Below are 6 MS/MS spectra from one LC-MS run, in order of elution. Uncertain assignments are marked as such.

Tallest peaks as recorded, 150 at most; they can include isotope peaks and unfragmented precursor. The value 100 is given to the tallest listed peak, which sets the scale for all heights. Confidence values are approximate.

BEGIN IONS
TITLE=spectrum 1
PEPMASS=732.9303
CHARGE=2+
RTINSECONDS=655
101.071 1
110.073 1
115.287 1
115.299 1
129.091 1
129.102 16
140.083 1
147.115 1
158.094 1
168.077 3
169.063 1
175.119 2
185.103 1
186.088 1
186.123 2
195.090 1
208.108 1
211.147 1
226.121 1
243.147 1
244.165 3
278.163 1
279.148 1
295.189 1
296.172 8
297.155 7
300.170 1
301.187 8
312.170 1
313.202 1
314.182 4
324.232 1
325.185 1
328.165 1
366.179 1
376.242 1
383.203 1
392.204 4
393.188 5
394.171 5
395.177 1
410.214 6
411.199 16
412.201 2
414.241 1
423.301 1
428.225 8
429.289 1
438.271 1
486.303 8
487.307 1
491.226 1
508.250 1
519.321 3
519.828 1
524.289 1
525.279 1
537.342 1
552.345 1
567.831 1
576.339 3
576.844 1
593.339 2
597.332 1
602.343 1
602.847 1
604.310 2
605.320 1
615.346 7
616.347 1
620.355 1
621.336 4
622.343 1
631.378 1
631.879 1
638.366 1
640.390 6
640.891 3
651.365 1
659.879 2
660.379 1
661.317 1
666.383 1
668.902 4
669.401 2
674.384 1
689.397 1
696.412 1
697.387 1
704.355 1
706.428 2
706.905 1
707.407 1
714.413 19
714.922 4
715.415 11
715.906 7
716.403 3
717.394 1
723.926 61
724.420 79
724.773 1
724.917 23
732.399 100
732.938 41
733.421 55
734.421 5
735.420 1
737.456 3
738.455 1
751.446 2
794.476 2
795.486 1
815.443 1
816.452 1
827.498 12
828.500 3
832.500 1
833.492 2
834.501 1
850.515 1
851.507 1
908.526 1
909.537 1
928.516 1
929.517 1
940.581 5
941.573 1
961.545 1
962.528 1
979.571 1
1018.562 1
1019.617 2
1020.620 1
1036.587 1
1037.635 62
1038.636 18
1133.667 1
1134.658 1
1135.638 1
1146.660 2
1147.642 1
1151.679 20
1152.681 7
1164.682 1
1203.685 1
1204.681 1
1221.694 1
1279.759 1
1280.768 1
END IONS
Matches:
  QGKNPLIVEGKGPK, confident, 99%
Assignments: 101.071 (a1) | 129.102 (y1-H2O) | 147.115 (y1) | 158.094 (a2) | 168.077 (b2-H2O) | 169.063 (b2-NH3) | 186.088 (b2) | 186.123 (internal-GK) | 243.147 (internal-KN) | 244.165 (y2) | 296.172 (b3-H2O) | 297.155 (b3-NH3) | 301.187 (y3) | 314.182 (b3) | 325.185 (internal-NPL) | 410.214 (b4-H2O) | 411.199 (b4-NH3) | 412.201 (b4-NH3 M+1) | 428.225 (b4) | 438.271 (internal-NPLI) | 486.303 (y5) | 487.307 (y5 M+1) | 508.250 (b5-NH3) | 519.321 (y10++) | 519.828 (y10++ M+1) | 525.279 (b5) | 567.831 (y11-NH3++) | 576.339 (y11++) | 576.844 (y11++ M+1) | 597.332 (y6-H2O) | 602.343 (b12-H2O++) | 602.847 (b12-H2O++ M+1) | 615.346 (y6) | 616.347 (y6 M+1) | 620.355 (b6-H2O) | 621.336 (b6-NH3) | 622.343 (b6-NH3 M+1) | 638.366 (b6) | 640.390 (y12++) | 640.891 (y12++ M+1) | 651.365 (b13-NH3++) | 659.879 (b13++) | 660.379 (b13++ M+1) | 668.902 (y13++) | 669.401 (y13++ M+1) | 697.387 (y7-NH3) | 714.413 (y7) | 715.415 (y7 M+1) | 723.926 (prec-H2O++) | 724.420 (prec-NH3++) | 724.917 (prec-NH3++ M+1) | 751.446 (b7) | 827.498 (y8) | 828.500 (y8 M+1) | 832.500 (b8-H2O) | 833.492 (b8-NH3) | 834.501 (b8-NH3 M+1) | 850.515 (b8) | 940.581 (y9) | 961.545 (b9-H2O) | 962.528 (b9-NH3) | 1018.562 (b10-H2O) | 1019.617 (y10-H2O) | 1020.620 (y10-H2O M+1) | 1036.587 (b10) | 1037.635 (y10) | 1038.636 (y10 M+1) | 1133.667 (y11-H2O) | 1134.658 (y11-NH3) | 1146.660 (b11-H2O) | 1147.642 (b11-NH3) | 1151.679 (y11) | 1152.681 (y11 M+1) | 1164.682 (b11) | 1203.685 (b12-H2O) | 1204.681 (b12-H2O M+1) | 1221.694 (b12)

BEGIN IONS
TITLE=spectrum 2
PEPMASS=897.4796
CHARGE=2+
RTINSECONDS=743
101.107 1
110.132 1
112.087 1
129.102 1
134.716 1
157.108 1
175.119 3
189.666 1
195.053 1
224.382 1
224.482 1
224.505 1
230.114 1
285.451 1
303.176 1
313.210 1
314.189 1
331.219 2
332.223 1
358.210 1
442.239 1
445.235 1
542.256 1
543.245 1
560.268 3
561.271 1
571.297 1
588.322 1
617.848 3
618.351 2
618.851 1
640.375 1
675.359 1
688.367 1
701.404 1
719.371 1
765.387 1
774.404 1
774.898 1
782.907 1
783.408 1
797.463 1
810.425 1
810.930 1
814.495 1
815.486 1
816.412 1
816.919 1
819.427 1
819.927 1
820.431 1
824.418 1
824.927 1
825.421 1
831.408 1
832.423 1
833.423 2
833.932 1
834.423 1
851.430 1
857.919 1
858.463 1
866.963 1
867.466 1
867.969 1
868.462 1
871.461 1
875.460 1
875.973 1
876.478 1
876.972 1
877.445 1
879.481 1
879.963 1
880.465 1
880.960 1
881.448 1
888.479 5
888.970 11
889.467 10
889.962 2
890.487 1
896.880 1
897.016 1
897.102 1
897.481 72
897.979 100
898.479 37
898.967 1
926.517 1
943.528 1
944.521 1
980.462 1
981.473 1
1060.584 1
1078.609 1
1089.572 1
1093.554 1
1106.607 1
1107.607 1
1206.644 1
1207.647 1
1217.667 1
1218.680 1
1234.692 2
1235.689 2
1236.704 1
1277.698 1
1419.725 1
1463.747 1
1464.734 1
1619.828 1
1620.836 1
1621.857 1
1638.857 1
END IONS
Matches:
  KTQSDKYELIAGERR, confident, 99%
Assignments: 101.107 (a1) | 112.087 (Imm-R-NH3) | 157.108 (y1-H2O) | 175.119 (y1) | 230.114 (internal-TQ) | 313.210 (y2-H2O) | 314.189 (y2-NH3) | 331.219 (y2) | 332.223 (y2 M+1) | 358.210 (b3) | 445.235 (b4) | 542.256 (b5-H2O) | 543.245 (b5-NH3) | 560.268 (b5) | 561.271 (b5 M+1) | 571.297 (y5-NH3) | 588.322 (y5) | 617.848 (y10++) | 618.351 (y10++ M+1) | 618.851 (y10++ M+2) | 675.359 (y11++) | 688.367 (b6) | 701.404 (y6) | 774.404 (y13-NH3++) | 782.907 (y13++) | 783.408 (y13++ M+1) | 797.463 (y7-NH3) | 810.425 (b14++) | 810.930 (b14++ M+1) | 814.495 (y7) | 824.418 (y14-H2O++) | 824.927 (y14-NH3++) | 825.421 (y14-NH3++ M+1) | 833.423 (y14++) | 833.932 (y14++ M+1) | 851.430 (b7) | 888.479 (prec-H2O++) | 888.970 (prec-NH3++) | 889.467 (prec-NH3++ M+1) | 889.962 (prec-NH3++ M+2) | 897.481 (prec++) | 897.979 (prec++ M+1) | 898.479 (prec++ M+2) | 926.517 (y8-NH3) | 943.528 (y8) | 980.462 (b8) | 981.473 (b8 M+1) | 1089.572 (y9-NH3) | 1093.554 (b9) | 1106.607 (y9) | 1107.607 (y9 M+1) | 1206.644 (b10) | 1207.647 (b10 M+1) | 1217.667 (y10-NH3) | 1218.680 (y10-NH3 M+1) | 1234.692 (y10) | 1235.689 (y10 M+1) | 1277.698 (b11) | 1419.725 (y12-NH3) | 1463.747 (b13) | 1619.828 (b14) | 1620.836 (b14 M+1)

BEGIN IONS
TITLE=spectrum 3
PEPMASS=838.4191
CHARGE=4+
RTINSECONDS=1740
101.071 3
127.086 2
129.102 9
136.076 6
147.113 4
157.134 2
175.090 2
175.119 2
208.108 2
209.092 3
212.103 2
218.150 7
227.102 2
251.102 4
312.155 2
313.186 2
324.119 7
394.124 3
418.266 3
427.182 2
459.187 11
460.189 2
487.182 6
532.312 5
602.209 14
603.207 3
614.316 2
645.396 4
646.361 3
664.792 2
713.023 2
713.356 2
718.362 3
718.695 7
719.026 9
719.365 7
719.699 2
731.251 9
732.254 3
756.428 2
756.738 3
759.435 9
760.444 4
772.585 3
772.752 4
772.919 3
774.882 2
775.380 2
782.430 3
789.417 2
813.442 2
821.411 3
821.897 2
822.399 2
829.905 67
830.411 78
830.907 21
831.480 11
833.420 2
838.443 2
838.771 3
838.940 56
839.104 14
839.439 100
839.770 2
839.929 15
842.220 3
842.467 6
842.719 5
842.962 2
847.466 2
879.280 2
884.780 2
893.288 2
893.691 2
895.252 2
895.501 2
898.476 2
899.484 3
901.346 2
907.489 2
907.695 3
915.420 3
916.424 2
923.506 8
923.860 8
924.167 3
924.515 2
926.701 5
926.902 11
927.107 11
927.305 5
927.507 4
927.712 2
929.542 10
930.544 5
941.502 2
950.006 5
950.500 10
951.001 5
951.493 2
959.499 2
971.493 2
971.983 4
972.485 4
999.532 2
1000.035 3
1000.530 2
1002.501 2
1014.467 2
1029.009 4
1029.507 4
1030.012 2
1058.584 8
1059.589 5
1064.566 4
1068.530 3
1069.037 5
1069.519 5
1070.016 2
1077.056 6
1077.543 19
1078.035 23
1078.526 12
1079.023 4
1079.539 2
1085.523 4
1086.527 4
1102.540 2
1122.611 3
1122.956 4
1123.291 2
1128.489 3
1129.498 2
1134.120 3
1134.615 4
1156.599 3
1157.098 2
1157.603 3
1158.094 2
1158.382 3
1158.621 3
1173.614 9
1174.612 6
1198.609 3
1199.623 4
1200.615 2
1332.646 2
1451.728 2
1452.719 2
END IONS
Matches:
  GKEENQTQVALPNGGNFDYNSIKTVAASGNVK, tentative, 60%
Assignments: 101.071 (Imm-Q) | 129.102 (y1-H2O) | 136.076 (Imm-Y) | 147.113 (y1) | 427.182 (b4-NH3) | 646.361 (y7) | 718.362 (y21+++) | 718.695 (y21+++ M+1) | 719.026 (y21+++ M+2) | 719.365 (y21+++ M+3) | 915.420 (b8) | 916.424 (b8 M+1) | 971.493 (y19++) | 1068.530 (y21-NH3++) | 1069.037 (y21-NH3++ M+1) | 1085.523 (b10) | 1086.527 (b10 M+1) | 1198.609 (b11) | 1199.623 (b11 M+1)

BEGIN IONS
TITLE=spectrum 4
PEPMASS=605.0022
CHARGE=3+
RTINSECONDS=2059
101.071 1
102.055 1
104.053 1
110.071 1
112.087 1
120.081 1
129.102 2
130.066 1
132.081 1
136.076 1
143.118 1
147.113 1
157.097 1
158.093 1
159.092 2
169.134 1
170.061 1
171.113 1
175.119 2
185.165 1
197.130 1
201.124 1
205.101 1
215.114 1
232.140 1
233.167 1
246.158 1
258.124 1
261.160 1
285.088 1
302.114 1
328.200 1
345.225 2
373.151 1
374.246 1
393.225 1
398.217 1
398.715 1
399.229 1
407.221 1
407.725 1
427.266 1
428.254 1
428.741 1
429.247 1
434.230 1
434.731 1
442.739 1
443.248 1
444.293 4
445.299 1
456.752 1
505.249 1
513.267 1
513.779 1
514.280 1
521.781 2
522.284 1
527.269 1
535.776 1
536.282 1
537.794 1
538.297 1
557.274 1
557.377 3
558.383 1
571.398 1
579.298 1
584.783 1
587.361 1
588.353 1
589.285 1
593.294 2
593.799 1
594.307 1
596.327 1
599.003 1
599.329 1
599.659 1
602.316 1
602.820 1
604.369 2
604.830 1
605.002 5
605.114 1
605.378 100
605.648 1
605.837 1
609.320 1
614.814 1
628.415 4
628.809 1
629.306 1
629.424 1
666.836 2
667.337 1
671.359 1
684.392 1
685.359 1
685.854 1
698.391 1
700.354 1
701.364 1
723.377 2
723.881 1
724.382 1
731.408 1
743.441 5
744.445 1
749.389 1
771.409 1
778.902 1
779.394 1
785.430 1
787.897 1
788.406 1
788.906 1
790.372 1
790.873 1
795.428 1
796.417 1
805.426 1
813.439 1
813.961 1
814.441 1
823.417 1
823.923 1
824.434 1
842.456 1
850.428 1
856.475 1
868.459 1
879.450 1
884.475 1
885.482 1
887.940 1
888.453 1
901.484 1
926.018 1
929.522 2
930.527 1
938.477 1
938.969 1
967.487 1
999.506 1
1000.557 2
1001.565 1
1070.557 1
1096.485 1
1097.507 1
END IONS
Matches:
  WDRNKLAWDAIVLGR, confident, 99%
Assignments: 112.087 (Imm-R-NH3) | 143.118 (internal-LG-CO) | 158.093 (y1-NH3) | 159.092 (Imm-W) | 171.113 (internal-LG) | 175.119 (y1) | 215.114 (y2-NH3) | 232.140 (y2) | 258.124 (internal-AW) | 302.114 (b2) | 328.200 (y3-NH3) | 345.225 (y3) | 373.151 (internal-AWD) | 398.217 (b6-H2O++) | 398.715 (b6-H2O++ M+1) | 407.221 (b6++) | 407.725 (b6++ M+1) | 427.266 (y4-NH3) | 434.230 (b7-NH3++) | 442.739 (b7++) | 444.293 (y4) | 445.299 (y4 M+1) | 456.752 (y8-NH3++) | 527.269 (b8-NH3++) | 535.776 (b8++) | 536.282 (b8++ M+1) | 557.377 (y5) | 558.383 (y5 M+1) | 584.783 (b9-NH3++) | 593.294 (b9++) | 593.799 (b9++ M+1) | 599.003 (prec-H2O+++) | 599.329 (prec-NH3+++) | 599.659 (prec-NH3+++ M+1) | 605.002 (prec+++) | 628.415 (y6) | 628.809 (b10++) | 629.306 (b10++ M+1) | 685.359 (b11++) | 700.354 (b5) | 701.364 (b5 M+1) | 743.441 (y7) | 744.445 (y7 M+1) | 795.428 (b6-H2O) | 796.417 (b6-NH3) | 813.439 (b6) | 813.961 (y14++) | 814.441 (b6 M+1) | 856.475 (a7) | 884.475 (b7) | 885.482 (b7 M+1) | 929.522 (y8) | 930.527 (y8 M+1) | 1000.557 (y9) | 1001.565 (y9 M+1) | 1070.557 (b8)

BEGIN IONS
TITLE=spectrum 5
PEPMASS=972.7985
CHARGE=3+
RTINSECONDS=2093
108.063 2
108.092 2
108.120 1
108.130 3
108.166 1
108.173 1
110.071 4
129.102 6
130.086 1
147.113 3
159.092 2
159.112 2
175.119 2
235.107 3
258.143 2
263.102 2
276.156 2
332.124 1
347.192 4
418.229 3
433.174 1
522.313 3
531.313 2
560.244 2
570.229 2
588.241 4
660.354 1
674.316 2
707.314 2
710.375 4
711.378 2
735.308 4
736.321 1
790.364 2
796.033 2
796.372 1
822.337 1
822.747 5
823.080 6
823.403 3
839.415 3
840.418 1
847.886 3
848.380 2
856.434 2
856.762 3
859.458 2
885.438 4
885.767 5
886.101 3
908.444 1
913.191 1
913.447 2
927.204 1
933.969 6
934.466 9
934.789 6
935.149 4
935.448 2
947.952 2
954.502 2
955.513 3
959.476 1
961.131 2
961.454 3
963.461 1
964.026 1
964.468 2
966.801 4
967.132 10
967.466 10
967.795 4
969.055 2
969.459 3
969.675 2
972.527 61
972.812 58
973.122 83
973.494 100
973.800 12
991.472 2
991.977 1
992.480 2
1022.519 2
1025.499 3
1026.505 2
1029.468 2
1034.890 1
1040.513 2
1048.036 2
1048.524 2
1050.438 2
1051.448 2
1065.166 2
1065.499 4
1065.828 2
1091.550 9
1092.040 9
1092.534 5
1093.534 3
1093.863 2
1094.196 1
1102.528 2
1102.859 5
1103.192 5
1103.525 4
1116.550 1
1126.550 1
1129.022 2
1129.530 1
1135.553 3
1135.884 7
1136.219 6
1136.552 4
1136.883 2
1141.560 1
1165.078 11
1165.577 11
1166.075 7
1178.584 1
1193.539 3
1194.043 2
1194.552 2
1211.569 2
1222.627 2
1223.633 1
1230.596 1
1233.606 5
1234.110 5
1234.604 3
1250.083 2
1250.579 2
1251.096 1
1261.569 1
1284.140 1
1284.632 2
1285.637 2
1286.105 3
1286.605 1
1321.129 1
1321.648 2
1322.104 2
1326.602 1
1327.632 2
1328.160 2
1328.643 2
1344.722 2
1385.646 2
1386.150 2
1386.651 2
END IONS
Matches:
  DFSTHFSLDNMRKDSIYAQELAAEK, confident, 99%
Assignments: 110.071 (Imm-H) | 129.102 (y1-H2O) | 130.086 (y1-NH3) | 147.113 (y1) | 235.107 (a2) | 258.143 (y2-H2O) | 263.102 (b2) | 276.156 (y2) | 332.124 (b3-H2O) | 347.192 (y3) | 418.229 (y4) | 433.174 (b4-H2O) | 531.313 (y5) | 560.244 (a5) | 570.229 (b5-H2O) | 588.241 (b5) | 660.354 (y6) | 707.314 (a6) | 735.308 (b6) | 790.364 (b13++) | 822.337 (b7) | 847.886 (b14++) | 859.458 (y8) | 885.438 (y23+++) | 885.767 (y23+++ M+1) | 886.101 (y23+++ M+2) | 933.969 (y16++) | 934.466 (y16++ M+1) | 947.952 (b16++) | 966.801 (prec-H2O+++) | 967.132 (prec-NH3+++) | 967.466 (prec-NH3+++ M+1) | 967.795 (prec-NH3+++ M+2) | 991.472 (y17++) | 991.977 (y17++ M+1) | 992.480 (y17++ M+2) | 1022.519 (y9) | 1029.468 (b17++) | 1048.036 (y18++) | 1050.438 (b9) | 1051.448 (b9 M+1) | 1091.550 (y19++) | 1129.022 (b19++) | 1129.530 (b19++ M+1) | 1165.078 (y20++) | 1165.577 (y20++ M+1) | 1166.075 (y20++ M+2) | 1193.539 (b20++) | 1194.043 (b20++ M+1) | 1194.552 (b20++ M+2) | 1222.627 (y11) | 1223.633 (y11 M+1) | 1233.606 (y21++) | 1234.110 (y21++ M+1) | 1234.604 (y21++ M+2) | 1250.083 (b21++) | 1250.579 (b21++ M+1) | 1284.140 (y22++) | 1284.632 (y22++ M+1) | 1321.129 (b23++) | 1327.632 (y23++) | 1385.646 (b24++) | 1386.150 (b24++ M+1) | 1386.651 (b24++ M+2)

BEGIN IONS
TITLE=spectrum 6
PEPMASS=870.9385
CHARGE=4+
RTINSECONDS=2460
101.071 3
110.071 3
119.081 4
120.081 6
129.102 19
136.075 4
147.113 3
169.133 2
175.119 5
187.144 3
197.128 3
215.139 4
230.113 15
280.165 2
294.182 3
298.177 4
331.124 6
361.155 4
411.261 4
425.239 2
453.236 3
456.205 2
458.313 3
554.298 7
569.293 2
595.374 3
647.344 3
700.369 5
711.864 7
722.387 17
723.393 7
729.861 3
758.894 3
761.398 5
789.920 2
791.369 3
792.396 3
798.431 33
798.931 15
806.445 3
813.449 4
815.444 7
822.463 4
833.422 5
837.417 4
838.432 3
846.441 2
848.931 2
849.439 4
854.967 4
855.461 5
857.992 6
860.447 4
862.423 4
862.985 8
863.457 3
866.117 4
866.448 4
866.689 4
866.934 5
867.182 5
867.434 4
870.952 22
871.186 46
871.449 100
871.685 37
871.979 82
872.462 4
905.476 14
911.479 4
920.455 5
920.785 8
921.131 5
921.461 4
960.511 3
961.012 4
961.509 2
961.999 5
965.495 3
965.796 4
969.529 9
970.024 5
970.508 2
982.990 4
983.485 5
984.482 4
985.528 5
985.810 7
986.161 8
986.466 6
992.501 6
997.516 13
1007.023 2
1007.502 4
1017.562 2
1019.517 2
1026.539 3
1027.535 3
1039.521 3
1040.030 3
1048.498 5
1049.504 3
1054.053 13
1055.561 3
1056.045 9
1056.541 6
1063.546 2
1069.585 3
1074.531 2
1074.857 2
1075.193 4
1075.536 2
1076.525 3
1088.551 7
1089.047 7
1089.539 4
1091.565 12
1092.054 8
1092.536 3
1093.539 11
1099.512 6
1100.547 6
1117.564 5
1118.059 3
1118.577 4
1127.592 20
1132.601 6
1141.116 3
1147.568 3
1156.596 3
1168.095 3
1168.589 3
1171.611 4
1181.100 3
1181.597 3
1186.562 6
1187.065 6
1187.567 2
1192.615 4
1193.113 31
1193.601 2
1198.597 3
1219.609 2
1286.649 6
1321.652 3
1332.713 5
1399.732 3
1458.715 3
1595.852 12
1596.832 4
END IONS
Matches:
  SGIDTIKSMDVTGYSTKIAGEVKDFDPAPYFK, fairly confident, 90%
Assignments: 120.081 (Imm-F) | 129.102 (y1-H2O) | 136.075 (Imm-Y) | 147.113 (y1) | 294.182 (y2) | 456.205 (b5-H2O) | 554.298 (y4) | 569.293 (b6-H2O) | 722.387 (y6) | 723.393 (y6 M+1) | 792.396 (y14++) | 837.417 (y7) | 848.931 (y15++) | 849.439 (y15++ M+1) | 866.689 (prec-NH3++++) | 866.934 (prec-NH3++++ M+1) | 867.182 (prec-NH3++++ M+2) | 867.434 (prec-NH3++++ M+3) | 920.455 (b26+++) | 920.785 (b26+++ M+1) | 1007.023 (y18++) | 1048.498 (b10) | 1049.504 (b10 M+1) | 1088.551 (y19++) | 1089.047 (y19++ M+1) | 1089.539 (y19++ M+2) | 1099.512 (y9) | 1147.568 (b11)

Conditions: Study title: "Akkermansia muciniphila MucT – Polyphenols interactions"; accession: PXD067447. The sample derives from Akkermansia muciniphila ATCC BAA-835. Proteolysis was carried out with trypsin. Fragment spectra were generated by HCD and measured on Orbitrap Exploris 480.